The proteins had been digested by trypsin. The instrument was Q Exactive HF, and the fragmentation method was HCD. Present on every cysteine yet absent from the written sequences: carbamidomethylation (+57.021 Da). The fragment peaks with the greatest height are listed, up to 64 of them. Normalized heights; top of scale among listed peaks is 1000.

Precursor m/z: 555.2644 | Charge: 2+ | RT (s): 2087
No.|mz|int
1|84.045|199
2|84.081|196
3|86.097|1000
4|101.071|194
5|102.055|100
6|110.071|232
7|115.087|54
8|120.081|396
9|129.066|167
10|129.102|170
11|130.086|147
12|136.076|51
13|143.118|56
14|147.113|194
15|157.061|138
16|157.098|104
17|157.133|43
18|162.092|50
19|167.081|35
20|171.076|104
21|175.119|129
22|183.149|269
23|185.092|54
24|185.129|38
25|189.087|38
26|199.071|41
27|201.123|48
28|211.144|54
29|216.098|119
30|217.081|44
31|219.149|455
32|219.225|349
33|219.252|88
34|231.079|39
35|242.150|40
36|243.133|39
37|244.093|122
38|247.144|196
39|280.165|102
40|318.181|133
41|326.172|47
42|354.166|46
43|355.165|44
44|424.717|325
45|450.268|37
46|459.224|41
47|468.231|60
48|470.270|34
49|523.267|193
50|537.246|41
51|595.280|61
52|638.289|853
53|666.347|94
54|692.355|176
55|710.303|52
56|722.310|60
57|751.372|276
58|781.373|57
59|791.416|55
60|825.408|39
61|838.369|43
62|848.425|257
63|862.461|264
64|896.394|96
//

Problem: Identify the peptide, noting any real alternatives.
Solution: SSSPLDGQYR
Assignment confidence: secure, 99%

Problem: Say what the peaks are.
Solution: 86.097 [Imm-L/I] | 638.289 [y5] | 424.717 [y7(2+)] | 751.372 [y6] | 848.425 [y7] | 84.045 [Imm-Q-NH3] | 101.071 [Imm-Q] | 523.267 [y4] | 157.061 [b2-H2O] | 175.119 [y1] | 244.093 [b3-H2O] | 468.231 [y8(2+)] | 136.076 [Imm-Y] | 326.172 [internal PLD] | 459.224 [y8-H2O(2+)]

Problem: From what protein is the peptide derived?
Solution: Paramyosin, short form (Prm, P35416), residues 221 to 230.

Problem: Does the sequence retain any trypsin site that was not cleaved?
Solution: No.